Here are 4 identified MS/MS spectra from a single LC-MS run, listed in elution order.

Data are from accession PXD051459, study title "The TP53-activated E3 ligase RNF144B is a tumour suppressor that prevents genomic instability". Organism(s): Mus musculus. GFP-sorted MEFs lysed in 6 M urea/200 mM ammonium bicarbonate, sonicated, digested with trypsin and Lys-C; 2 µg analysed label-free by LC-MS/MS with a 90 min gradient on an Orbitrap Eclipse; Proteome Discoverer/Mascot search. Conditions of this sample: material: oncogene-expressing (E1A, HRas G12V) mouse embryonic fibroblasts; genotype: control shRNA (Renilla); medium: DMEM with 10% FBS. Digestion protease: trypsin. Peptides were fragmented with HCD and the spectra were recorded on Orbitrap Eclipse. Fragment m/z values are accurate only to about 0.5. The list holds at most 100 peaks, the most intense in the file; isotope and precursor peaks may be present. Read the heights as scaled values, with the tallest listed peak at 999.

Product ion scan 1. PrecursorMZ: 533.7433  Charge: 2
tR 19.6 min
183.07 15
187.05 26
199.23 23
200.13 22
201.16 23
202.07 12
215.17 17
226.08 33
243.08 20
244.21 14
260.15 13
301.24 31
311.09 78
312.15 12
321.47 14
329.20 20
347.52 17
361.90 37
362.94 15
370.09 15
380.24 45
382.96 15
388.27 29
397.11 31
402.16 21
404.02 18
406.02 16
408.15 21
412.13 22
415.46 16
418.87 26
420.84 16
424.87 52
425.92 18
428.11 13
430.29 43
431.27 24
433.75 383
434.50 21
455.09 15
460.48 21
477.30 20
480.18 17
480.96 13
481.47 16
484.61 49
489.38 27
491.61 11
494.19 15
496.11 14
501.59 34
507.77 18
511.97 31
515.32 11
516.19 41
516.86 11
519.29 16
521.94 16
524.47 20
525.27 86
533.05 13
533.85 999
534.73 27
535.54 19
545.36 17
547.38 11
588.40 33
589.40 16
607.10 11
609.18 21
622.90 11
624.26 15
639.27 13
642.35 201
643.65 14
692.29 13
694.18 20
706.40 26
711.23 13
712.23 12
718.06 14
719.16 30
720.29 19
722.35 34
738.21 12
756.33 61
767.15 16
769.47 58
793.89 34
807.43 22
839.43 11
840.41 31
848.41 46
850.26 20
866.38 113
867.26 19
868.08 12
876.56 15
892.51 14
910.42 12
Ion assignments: 244.21 -> y2; 301.24 -> y3; 430.29 -> y4; 545.36 -> y5; 642.35 -> y6; 756.33 -> y7; 183.07 -> b2; 311.09 -> b3; 226.08 -> y2-H2O; 624.26 -> y6-H2O; 866.38 -> y8-H2O; 433.75 -> y8-H2O++; 408.15 -> b4-NH3; 867.26 -> y8-H2O isotope
Likeliest peptide: [Gln->pyro-Glu]-QAQNPDEGPK
Estimated probability: 99%
Alternatives: none close
Mods: cyclisation to pyroglutamate on the N-terminus
Intensity explained: 27%

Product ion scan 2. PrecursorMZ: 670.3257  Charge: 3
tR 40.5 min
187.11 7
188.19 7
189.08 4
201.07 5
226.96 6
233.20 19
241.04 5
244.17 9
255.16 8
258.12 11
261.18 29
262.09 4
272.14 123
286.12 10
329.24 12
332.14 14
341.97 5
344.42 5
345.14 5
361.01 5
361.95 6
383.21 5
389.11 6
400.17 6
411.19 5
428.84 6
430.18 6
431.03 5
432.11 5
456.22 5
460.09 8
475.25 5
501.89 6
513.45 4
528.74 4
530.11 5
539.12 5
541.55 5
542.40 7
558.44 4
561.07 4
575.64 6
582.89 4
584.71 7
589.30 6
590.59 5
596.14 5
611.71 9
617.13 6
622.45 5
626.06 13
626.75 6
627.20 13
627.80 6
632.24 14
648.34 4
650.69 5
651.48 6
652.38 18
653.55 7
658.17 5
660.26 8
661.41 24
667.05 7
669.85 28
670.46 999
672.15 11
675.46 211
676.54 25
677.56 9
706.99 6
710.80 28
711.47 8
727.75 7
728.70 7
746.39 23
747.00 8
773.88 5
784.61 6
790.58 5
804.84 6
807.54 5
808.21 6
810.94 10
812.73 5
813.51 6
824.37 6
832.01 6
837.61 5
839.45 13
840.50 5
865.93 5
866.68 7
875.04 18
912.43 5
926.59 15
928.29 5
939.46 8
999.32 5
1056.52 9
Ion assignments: 1056.52 -> y12; 675.46 -> y15++; 710.80 -> y16++; 746.39 -> y17++; 875.04 -> y20++; 261.18 -> b2; 332.14 -> b3; 389.11 -> b4; 660.26 -> b7; 233.20 -> a2
Likeliest peptide: MEAGEAAPPVGAGGRPGGGWGK
Estimated probability: 99%
Alternatives: none close
Mods: none
Intensity explained: 17%

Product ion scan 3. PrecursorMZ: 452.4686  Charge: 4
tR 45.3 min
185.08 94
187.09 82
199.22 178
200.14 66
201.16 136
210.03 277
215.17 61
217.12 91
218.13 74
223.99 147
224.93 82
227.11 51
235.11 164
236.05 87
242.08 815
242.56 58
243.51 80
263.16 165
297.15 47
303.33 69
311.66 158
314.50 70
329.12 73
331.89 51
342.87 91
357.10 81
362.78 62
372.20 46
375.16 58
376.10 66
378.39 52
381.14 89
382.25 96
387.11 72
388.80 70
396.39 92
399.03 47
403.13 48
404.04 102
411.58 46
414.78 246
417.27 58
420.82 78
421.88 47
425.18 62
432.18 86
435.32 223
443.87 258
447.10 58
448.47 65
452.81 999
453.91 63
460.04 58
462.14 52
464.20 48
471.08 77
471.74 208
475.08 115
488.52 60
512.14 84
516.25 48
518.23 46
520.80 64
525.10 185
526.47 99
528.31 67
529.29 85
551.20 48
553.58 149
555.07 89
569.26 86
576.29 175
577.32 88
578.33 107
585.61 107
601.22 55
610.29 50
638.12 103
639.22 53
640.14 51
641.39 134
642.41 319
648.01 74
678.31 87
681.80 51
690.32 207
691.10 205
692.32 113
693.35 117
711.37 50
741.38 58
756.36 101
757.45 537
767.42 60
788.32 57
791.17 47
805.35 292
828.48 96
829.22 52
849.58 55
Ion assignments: 303.33 -> y2; 432.18 -> y3; 569.26 -> y4; 741.38 -> y6; 828.48 -> y7; 414.78 -> y7++; 520.80 -> y9++; 585.61 -> y10++; 263.16 -> b4++; 767.42 -> b6; 525.10 -> b4 or b9-H2O++
Likeliest peptide: HSWNLEVLSGDHEQR
Estimated probability: 99%
Alternatives: none close
Mods: none
Intensity explained: 10%

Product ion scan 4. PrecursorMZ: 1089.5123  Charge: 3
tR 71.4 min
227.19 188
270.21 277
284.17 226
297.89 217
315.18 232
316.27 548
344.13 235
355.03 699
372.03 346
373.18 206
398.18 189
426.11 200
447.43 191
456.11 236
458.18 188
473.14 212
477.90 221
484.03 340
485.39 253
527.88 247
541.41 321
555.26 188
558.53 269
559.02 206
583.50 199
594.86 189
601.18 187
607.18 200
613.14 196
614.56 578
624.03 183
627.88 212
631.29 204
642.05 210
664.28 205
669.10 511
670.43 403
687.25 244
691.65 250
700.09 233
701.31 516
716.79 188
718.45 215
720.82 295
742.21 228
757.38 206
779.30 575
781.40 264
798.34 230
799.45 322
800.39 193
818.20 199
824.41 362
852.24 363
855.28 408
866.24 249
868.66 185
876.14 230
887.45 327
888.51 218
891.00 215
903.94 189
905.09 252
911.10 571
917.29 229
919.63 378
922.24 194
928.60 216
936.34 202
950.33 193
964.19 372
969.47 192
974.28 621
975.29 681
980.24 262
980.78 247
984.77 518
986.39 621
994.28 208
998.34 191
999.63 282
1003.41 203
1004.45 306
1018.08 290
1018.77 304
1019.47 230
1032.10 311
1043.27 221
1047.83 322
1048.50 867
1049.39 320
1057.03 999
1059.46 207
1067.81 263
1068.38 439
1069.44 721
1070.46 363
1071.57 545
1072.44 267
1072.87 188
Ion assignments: 614.56 -> y5; 824.41 -> y7; 980.78 -> y8; 891.00 -> y16++; 919.63 -> y17++; 1048.50 -> y20++; 316.27 -> b3; 687.25 -> b6; 1004.45 -> b9
Likeliest peptide: EGEWGQEGMPAGAEGGC[Carbamidomethyl]EVGGQIRPLPEQLK
Estimated probability: 90%
Alternatives: none close
Mods: carbamidomethylation on C17
Intensity explained: 12%